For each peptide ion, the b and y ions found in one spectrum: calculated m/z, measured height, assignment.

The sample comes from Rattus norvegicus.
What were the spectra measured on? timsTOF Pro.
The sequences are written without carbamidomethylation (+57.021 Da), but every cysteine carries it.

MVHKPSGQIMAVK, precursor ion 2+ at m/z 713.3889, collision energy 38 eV
m/z 930.508 (I 100) = y9
m/z 368.175 (I 96) = b3
m/z 593.323 (I 41) = b5
m/z 865.435 (I 35) = b8
m/z 496.270 (I 34) = b4
m/z 1180.597 (I 33) = b11
m/z 746.423 (I 27) = y7
m/z 317.218 (I 26) = y3
m/z 833.455 (I 26) = y8
m/z 448.259 (I 14) = y4
m/z 1058.603 (I 7) = y10

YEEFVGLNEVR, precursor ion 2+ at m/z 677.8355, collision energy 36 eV
m/z 687.378 (I 100) = y6
m/z 786.447 (I 65) = y7
m/z 933.515 (I 63) = y8
m/z 838.398 (I 40) = b7
m/z 422.156 (I 39) = b3
m/z 517.273 (I 35) = y4
m/z 668.293 (I 35) = b5
m/z 293.113 (I 30) = b2
m/z 630.357 (I 29) = y5
m/z 569.224 (I 26) = b4
m/z 403.230 (I 18) = y3
m/z 1081.484 (I 14) = b9
m/z 1062.558 (I 11) = y9

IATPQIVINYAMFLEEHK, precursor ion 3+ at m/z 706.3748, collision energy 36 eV
m/z 542.257 (I 100) = y4
m/z 802.409 (I 88) = y6
m/z 1004.487 (I 68) = y8
m/z 655.341 (I 62) = y5
m/z 916.474 (I 62) = y15 2+
m/z 624.372 (I 35) = b6
m/z 1113.630 (I 21) = b10

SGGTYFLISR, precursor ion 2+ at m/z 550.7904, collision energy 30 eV
m/z 635.388 (I 100) = y5
m/z 798.451 (I 99) = y6
m/z 375.235 (I 73) = y3
m/z 488.319 (I 70) = y4
m/z 262.151 (I 63) = y2
m/z 1013.541 (I 60) = y9
m/z 303.130 (I 59) = b4
m/z 956.520 (I 47) = y8
m/z 726.346 (I 41) = b7
m/z 899.499 (I 36) = y7

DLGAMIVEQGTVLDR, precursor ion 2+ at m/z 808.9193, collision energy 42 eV
m/z 502.298 (I 100) = y4
m/z 286.140 (I 90) = b3
m/z 700.370 (I 90) = b7
m/z 601.301 (I 70) = b6
m/z 660.367 (I 62) = y6
m/z 357.177 (I 59) = b4
m/z 1129.621 (I 59) = y10
m/z 1331.699 (I 57) = y12
m/z 1016.537 (I 56) = y9
m/z 788.426 (I 45) = y7
m/z 917.469 (I 43) = y8
m/z 488.217 (I 21) = b5
m/z 1260.662 (I 15) = y11

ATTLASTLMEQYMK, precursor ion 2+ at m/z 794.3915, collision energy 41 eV
m/z 829.358 (I 100) = y6
m/z 278.153 (I 87) = y2
m/z 441.217 (I 79) = y3
m/z 698.318 (I 64) = y5
m/z 942.442 (I 53) = y7
m/z 458.261 (I 50) = b5
m/z 1130.522 (I 36) = y9
m/z 1043.490 (I 30) = y8
m/z 1201.559 (I 10) = y10

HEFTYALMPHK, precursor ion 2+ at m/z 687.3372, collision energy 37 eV
m/z 625.349 (I 100) = y5
m/z 960.497 (I 62) = y8
m/z 267.109 (I 48) = b2
m/z 512.265 (I 48) = y4
m/z 993.450 (I 46) = b8
m/z 862.409 (I 42) = b7
m/z 1236.608 (I 38) = y10
m/z 678.288 (I 33) = b5
m/z 696.386 (I 33) = y6
m/z 515.225 (I 28) = b4
m/z 1107.566 (I 28) = y9
m/z 381.224 (I 23) = y3
m/z 749.325 (I 7) = b6

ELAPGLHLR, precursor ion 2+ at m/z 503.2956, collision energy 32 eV
m/z 595.367 (I 100) = y5
m/z 692.420 (I 94) = y6
m/z 763.457 (I 70) = y7
m/z 425.262 (I 47) = y3
m/z 538.346 (I 30) = y4
m/z 876.541 (I 27) = y8
m/z 288.203 (I 27) = y2

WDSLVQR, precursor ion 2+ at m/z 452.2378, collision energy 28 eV
m/z 717.389 (I 100) = y6
m/z 515.330 (I 75) = y4
m/z 303.178 (I 67) = y2
m/z 602.362 (I 63) = y5
m/z 389.146 (I 59) = b3
m/z 402.246 (I 38) = y3

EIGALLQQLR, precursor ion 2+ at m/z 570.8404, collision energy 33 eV
m/z 898.547 (I 100) = y8
m/z 657.404 (I 98) = y5
m/z 544.320 (I 81) = y4
m/z 484.277 (I 76) = b5
m/z 416.262 (I 61) = y3
m/z 770.488 (I 58) = y6
m/z 300.155 (I 51) = b3
m/z 853.478 (I 31) = b8
m/z 841.525 (I 21) = y7